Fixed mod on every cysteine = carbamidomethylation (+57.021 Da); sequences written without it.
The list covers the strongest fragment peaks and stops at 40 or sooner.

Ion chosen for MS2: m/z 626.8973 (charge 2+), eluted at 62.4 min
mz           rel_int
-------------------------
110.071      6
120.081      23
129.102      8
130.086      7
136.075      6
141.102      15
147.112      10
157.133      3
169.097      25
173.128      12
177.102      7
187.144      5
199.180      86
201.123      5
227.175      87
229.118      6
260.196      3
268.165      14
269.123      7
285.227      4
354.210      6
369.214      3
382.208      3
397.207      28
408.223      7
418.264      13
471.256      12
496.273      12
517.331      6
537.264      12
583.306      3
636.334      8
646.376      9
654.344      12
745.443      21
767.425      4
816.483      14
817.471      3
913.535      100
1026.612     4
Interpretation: ILIPAVEVSAIK (0.99)
Mods: none | Elemental formula: C59H105N13O16 | Error: -0.1 ppm | Share of listed intensity explained: 77% | Bonds covered: 9 of 11 | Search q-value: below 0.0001 | Protein match: Sodium/calcium exchanger membrane region domain-containing protein (HMPREF9195_00086, A0AA87TG00) | Protein positions: 206-217 | Precursor neutral mass: 1251.780 Da
Peak annotations:
y1: 147.11
y2: 260.20
y4: 418.26
y5: 517.33
y6: 646.38
y7: 745.44
y8: 816.48
y9: 913.54
y10: 1026.61
b2: 227.18
y1-18: 129.10
y1-17: 130.09
a2: 199.18
int(PA-28): 141.10
int(PA): 169.10
int(VE-28): 201.12
int(VE): 229.12
int(PAV): 268.17
int(PAVE): 397.21
int(PAVEV): 496.27
int(PAVEVS): 583.31

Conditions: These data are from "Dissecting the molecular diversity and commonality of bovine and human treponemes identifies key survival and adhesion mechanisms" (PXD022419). Experimental condition: material: cell pellet. Protease: trypsin. The measurements were made on Q Exactive.